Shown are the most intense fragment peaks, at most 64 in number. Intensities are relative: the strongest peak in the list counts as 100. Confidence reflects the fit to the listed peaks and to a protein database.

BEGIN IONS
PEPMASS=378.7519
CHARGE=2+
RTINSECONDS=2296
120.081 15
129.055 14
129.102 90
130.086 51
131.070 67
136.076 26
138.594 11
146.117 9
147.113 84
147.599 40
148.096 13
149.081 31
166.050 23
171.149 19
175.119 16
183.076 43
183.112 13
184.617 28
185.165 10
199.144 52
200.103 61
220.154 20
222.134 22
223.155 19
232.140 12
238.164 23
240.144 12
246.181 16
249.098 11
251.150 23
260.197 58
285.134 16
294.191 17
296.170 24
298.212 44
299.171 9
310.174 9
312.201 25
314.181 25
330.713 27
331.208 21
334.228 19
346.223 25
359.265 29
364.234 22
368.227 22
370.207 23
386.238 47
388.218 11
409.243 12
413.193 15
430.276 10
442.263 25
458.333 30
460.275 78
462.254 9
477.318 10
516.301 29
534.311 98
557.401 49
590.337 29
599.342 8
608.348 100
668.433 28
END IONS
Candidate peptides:
1. AQVVVIK, confident, 98%
Modified residues: none; Molecular formula: C35H65N9O9; Theoretical neutral mass: 755.4905 Da; Share of listed intensity explained: 31%; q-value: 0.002; Neutral mass: 755.489 Da
Peak identities: y1-H2O 129.102, y1-NH3 130.086, y1 147.113, b2-NH3 183.076, b2 200.103, y2 260.197, int(VVV) 298.212, b3 299.171, y3 359.265, y4 458.333, y5 557.401, y6-NH3 668.433

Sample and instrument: Biological source: Marchantia polymorpha. The proteins underwent trypsin digestion. Mass spectrometer: Orbitrap Exploris 480. Fragmentation method: HCD.